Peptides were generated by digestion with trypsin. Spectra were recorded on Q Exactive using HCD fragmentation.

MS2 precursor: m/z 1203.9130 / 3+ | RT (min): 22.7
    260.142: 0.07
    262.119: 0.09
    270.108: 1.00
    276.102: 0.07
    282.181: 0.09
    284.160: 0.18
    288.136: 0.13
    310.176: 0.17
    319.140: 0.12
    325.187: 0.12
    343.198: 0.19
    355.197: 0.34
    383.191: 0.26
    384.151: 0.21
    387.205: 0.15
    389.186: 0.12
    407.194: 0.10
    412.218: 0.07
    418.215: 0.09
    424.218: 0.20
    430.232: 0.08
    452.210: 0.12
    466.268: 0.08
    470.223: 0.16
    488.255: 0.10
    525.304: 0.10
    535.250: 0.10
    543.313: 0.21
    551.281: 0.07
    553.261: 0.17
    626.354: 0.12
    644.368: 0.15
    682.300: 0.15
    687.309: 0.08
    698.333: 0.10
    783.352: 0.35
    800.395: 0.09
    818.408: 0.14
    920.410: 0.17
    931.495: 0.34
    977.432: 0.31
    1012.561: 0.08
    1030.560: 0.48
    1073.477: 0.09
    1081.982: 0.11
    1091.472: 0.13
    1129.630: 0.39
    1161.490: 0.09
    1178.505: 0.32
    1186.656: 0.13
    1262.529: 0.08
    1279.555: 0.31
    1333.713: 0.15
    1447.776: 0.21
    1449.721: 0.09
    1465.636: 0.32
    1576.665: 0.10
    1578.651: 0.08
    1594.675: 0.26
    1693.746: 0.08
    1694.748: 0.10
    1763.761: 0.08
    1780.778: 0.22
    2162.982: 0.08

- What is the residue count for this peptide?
  Number of residues: 32.

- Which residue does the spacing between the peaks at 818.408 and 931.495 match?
  With a residue mass of 113.084, leucine or isoleucine (L/I) matches the gap of 113.087.

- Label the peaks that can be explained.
  260.142 internal-C[+71.0371]L-CO, 262.119 internal-FN, 270.108 internal-PGD, 276.102 internal-TC[+71.0371], 288.136 internal-C[+71.0371]L, 310.176 y(2)+, 319.140 internal-GFN, 325.187 b(3)-H2O+, 343.198 b(3)+, 383.191 internal-PGDI, 384.151 internal-NPGD, 387.205 internal-C[+71.0371]LV, 389.186 internal-LTC[+71.0371], 407.194 y(3)-NH3+, 412.218 b(4)-H2O+, 424.218 y(3)+, 430.232 b(4)+, 470.223 internal-PGDIS, 488.255 internal-TC[+71.0371]LV, 525.304 b(5)-H2O+, 535.250 y(4)-H2O+, 543.313 b(5)+, 553.261 y(4)+, 626.354 b(6)-H2O+, 644.368 b(6)+, 682.300 y(5)+, 783.352 y(6)+, 800.395 b(7)-H2O+, 818.408 b(7)+, 920.410 y(7)+, 931.495 b(8)+, 977.432 y(8)+, 1012.561 b(9)-H2O+, 1030.560 b(9)+, 1081.982 y(19)++, 1091.472 y(9)+, 1129.630 b(10)+, 1161.490 y(10)-NH3+, 1178.505 y(10)+, 1186.656 b(11)+, 1262.529 y(11)-NH3+, 1279.555 y(11)+, 1333.713 b(12)+, 1447.776 b(13)+, 1465.636 y(12)+, 1576.665 y(13)-H2O+, 1594.675 y(13)+, 1693.746 y(14)+, 1694.748 y(14)+ M+1, 1763.761 y(15)-NH3+, 1780.778 y(15)+, 2162.982 y(19)+

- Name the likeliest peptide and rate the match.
  KDVSLTC[+71.0371]LVVGFNPGDISVEWTSNGHTEENYK, fairly high

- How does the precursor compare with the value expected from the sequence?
  From the calculated m/z, 1203.9104, an error of +2.2 ppm follows.